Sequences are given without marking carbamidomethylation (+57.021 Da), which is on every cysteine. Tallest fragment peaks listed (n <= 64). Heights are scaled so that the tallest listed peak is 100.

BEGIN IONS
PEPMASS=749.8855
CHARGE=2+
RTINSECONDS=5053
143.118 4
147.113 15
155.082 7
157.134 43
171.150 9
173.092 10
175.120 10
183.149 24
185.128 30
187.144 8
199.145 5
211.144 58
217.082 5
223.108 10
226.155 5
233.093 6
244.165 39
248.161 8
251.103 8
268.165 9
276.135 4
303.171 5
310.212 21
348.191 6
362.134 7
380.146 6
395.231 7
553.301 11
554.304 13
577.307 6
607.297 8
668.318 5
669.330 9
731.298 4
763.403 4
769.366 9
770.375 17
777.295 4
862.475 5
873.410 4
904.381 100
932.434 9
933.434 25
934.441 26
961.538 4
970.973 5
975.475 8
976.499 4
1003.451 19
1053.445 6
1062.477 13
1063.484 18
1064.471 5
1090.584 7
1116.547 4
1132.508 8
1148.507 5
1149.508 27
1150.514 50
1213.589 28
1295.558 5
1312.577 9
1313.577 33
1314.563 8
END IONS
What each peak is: [(904.381, "y(7)"), (1213.589, "y(10)"), (310.212, "int PLV"), (1003.451, "y(8)"), (147.113, "y(1)"), (173.092, "b(2)"), (268.165, "b(3)-H2O"), (607.297, "y(10)++"), (155.082, "b(2)-H2O")]
Possible peptides:
1. ATIPLVPNEECQK, probability 0.99
Modifications: only the fixed ones
Elemental formula: C64H107N17O22S
Error: +4.5 ppm
Cleavages seen: 5 of 12
Source protein: Plasma kallikrein (Klkb1, P14272)
Location: 538-550
Organism: Rattus norvegicus
Observed mass: 1497.756 Da
Probably co-isolated: ALYSEYTDGTFTK/2 at m/z 748.35, with b(2) 185.128, y(2) 248.161, b(3) 348.191, y(3) 395.231, y(5) 553.301, y(7) 769.366, y(8) 932.434, y(10) 1148.507

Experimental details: organism=Rattus norvegicus. The sample: strain: Sprague-Dawley; material: liver; treatment: disulfiram; dose: 100 mg/kg body weight; medium: standard diet; time: 12 weeks. Protein digestion was performed with trypsin. Instrument: Q Exactive; fragmentation: HCD.